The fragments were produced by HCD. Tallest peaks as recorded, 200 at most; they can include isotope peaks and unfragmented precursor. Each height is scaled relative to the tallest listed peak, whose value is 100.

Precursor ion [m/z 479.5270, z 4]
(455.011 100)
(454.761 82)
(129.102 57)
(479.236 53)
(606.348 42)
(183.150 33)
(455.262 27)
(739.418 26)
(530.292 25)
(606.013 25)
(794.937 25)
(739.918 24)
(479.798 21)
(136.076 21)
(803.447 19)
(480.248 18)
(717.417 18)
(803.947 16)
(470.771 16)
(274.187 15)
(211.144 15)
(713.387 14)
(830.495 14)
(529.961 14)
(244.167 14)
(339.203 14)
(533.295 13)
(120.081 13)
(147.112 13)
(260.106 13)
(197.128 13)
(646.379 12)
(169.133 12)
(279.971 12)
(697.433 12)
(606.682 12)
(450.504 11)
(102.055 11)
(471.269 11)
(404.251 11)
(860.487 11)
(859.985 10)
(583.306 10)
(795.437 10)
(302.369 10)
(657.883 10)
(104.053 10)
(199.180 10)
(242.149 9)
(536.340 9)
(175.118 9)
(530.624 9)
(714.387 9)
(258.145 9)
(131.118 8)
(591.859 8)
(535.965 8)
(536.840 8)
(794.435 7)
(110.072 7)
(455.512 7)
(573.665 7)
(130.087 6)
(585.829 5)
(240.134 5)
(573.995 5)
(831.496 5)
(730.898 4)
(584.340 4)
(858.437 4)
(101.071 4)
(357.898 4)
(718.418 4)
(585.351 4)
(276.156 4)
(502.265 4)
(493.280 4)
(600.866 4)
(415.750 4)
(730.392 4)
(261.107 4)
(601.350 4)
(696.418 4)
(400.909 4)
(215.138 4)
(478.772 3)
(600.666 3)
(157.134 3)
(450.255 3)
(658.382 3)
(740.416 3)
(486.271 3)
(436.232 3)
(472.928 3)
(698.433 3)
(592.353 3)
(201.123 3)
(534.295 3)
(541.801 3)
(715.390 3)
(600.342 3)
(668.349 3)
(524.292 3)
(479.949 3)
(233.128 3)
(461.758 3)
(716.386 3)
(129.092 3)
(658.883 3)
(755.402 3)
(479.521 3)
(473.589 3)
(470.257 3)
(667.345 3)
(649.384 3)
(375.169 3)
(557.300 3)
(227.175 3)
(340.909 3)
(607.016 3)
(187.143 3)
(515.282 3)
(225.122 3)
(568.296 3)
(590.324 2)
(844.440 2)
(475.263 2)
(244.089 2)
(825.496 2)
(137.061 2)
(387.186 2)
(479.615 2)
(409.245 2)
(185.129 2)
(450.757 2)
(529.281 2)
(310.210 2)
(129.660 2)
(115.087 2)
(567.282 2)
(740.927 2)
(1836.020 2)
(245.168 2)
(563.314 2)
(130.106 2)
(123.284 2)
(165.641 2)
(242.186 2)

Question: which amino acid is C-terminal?
Residue: lysine (K).

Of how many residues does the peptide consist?
16 residues in total.

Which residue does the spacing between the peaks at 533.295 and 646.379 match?
The residue matching the gap of 113.084 is leucine or isoleucine (L/I), residue mass 113.084.

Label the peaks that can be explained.
101.071 (Imm-Q), 102.055 (Imm-E), 129.102 (y1-H2O), 130.087 (y1-NH3), 130.106 (y1-H2O isotope), 136.076 (Imm-Y), 147.112 (y1), 169.133 (a2), 197.128 (b2), 258.145 (y2-H2O), 276.156 (y2), 310.210 (b3), 339.203 (internal PLQ), 357.898 (y9^3+), 387.186 (internal EKE), 400.909 (y10^3+), 404.251 (y3), 415.750 (y7^2+), 454.761 (y15^4+), 455.011 (y15^4+ isotope), 455.262 (y15^4+ 2nd isotope), 455.512 (y15^4+ 3rd isotope), 475.263 (precursor-NH3^4+), 493.280 (y12^3+), 502.265 (internal PLQY), 515.282 (y4-H2O), 533.295 (y4), 534.295 (y4 isotope), 535.965 (y13^3+), 536.340 (y9^2+), 536.840 (y9^2+ isotope), 573.665 (y14^3+), 573.995 (y14^3+ isotope), 590.324 (b15^3+), 591.859 (y10-H2O^2+), 600.866 (y10^2+), 606.013 (y15^3+), 606.348 (y15^3+ isotope), 606.682 (y15^3+ 2nd isotope), 607.016 (y15^3+ 3rd isotope), 646.379 (y5), 649.384 (y11-NH3^2+), 657.883 (y11^2+), 658.382 (y11^2+ isotope), 658.883 (y11^2+ 2nd isotope), 717.417 (y6), 718.418 (y6 isotope), 730.898 (y12-NH3^2+), 739.418 (y12^2+), 739.918 (y12^2+ isotope), 740.416 (y12^2+ 2nd isotope), 794.435 (y13-H2O^2+), 794.937 (y13-NH3^2+), 795.437 (y13-NH3^2+ isotope), 803.447 (y13^2+), 803.947 (y13^2+ isotope), 830.495 (y7), 831.496 (y7 isotope), 859.985 (y14^2+), 860.487 (y14^2+ isotope)

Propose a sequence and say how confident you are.
VPLQYNELKLALEKEK
How sure: very high
Other contenders: none